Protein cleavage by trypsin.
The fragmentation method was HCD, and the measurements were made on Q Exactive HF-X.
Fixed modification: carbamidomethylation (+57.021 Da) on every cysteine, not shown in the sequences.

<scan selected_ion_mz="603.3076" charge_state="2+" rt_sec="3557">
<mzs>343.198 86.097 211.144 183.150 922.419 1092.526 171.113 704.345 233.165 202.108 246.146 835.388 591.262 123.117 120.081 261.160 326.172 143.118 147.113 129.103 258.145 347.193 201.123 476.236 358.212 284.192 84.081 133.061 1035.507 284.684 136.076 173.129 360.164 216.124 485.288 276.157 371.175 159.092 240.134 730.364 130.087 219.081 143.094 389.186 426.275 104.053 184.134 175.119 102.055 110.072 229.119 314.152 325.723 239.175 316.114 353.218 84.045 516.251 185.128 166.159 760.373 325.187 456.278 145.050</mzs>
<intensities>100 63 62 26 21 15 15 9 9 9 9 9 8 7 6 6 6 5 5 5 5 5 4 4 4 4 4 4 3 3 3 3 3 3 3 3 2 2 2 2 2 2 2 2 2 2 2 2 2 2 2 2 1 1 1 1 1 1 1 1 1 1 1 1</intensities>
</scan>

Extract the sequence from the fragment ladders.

The precursor ion (m/z 603.3076, charge 2+) has a neutral mass of 1204.601 Da.

y ladder (C-terminus first), start = water + proton (19.018):
y1 147.113: +128.095 = K
y2 276.157: +129.044 = E
y3 347.193: +71.036 = A
y4 476.236: +129.043 = E
y5 591.262: +115.026 = D
y6 704.345: +113.083 = L/I
y7 835.388: +131.043 = M
y8 922.419: +87.031 = S
y9 1035.507: +113.088 = L/I
y10 1092.526: +57.019 = G
Intact peptide (MH+) less the final y ion: 113.08 = L/I

Peptide matched to the spectrum: IGLSMIDEAEK, computed mass 1204.601 Da. The steps do not tell L from I, so the letters chosen there are not shown by the ladders.

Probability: 99%
What each peak is:
y1: 147.113
y2: 276.157
y3: 347.193
y4: 476.236
y5: 591.262
y6: 704.345
y7: 835.388
y8: 922.419
y9: 1035.507
y10: 1092.526
b2: 171.113
y1-H2O: 129.103
y1-NH3: 130.087
y2-H2O: 258.145
b4-H2O: 353.218
a2: 143.118
int(DEA): 316.114
int(GLSM): 389.186
imm. E-H2O: 84.045
imm. K-NH3: 84.081
imm. L/I: 86.097
imm. E: 102.055
imm. M: 104.053